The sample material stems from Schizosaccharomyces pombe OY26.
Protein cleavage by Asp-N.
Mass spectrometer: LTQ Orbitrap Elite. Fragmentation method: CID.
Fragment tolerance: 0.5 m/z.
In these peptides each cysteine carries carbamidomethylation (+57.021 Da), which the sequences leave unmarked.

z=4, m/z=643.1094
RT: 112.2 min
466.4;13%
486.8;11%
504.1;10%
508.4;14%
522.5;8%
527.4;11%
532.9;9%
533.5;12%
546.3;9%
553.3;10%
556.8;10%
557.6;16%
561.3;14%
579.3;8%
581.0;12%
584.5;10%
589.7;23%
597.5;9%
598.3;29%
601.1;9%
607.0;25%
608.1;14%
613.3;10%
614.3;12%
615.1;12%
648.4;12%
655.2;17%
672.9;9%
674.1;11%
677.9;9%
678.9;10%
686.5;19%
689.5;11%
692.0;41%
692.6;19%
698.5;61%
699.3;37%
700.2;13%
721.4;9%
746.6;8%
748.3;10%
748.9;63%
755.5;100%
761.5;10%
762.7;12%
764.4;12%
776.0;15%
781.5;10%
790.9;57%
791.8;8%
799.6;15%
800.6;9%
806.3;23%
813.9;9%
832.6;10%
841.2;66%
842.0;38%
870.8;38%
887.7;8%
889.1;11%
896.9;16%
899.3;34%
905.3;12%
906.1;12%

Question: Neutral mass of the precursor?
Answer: Neutral mass: 2568.408 Da; formula: (m/z − 1.00728) × 4.

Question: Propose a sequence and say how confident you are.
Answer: DKFEQIQTALSMLHKIEGIRVL
Reliability: 99%

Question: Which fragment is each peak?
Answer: [(557.6, "y5"), (648.4, "b5"), (655.2, "y11^2"), (686.5, "y6"), (698.5, "y12^2"), (761.5, "b6"), (790.9, "y14^2"), (799.6, "y7"), (800.6, "y7 M+1"), (841.2, "y15^2"), (905.3, "y16^2")]